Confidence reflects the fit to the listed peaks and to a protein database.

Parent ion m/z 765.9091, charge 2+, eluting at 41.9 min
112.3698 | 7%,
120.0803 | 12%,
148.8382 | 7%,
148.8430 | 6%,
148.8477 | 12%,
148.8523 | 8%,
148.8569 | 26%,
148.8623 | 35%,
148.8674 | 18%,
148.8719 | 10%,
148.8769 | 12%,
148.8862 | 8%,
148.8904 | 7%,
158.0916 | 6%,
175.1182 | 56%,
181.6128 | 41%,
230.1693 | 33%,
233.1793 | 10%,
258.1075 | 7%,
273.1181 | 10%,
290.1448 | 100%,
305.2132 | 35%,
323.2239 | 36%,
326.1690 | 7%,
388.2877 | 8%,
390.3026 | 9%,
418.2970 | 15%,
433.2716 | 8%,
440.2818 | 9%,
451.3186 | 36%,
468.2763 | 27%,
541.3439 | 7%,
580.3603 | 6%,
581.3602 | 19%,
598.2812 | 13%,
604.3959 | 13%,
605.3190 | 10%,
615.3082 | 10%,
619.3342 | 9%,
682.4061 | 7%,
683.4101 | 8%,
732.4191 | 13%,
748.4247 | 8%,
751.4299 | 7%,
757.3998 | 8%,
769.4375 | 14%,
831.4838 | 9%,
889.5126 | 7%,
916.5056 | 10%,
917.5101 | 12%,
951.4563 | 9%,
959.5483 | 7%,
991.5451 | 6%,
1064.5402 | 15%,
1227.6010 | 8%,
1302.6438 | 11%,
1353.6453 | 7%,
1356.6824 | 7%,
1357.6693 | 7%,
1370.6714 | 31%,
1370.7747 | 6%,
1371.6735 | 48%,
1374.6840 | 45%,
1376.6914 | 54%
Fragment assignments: {"175.1182": "y1 +R", "290.1448": "y2 +D", "615.3082": "y5 +PID", "468.2763": "b1 +[TMTpro]-Y", "581.3602": "b2 +L", "682.4061": "b3 +T", "769.4375": "b4 +S", "916.5056": "b5 +F", "158.0916": "y1-17", "273.1181": "y2-17", "598.2812": "y5-17", "751.4299": "b4-18", "440.2818": "a1", "757.3998": "prec-17(2+)", "326.1690": "PID internal", "120.0803": "immonium F", "305.2132": "whole tag"}
Peptide: [TMTpro]-YLTSFPIDDR [very strong]
Modified residues: a TMTpro tag on the N-terminus
Formula: C64[13C]7H108N14[15N]2O21
Calculated mass: 1529.8050 Da
Precursor mass error: -0.9 ppm
Share of listed intensity explained: 33%
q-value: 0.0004

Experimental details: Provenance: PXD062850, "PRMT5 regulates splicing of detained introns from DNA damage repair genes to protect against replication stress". organism=Homo sapiens. Sample conditions: material: Merkel cell carcinoma cells. The protease here was trypsin. The measurements used Orbitrap Eclipse as the mass spectrometer and HCD for fragmentation.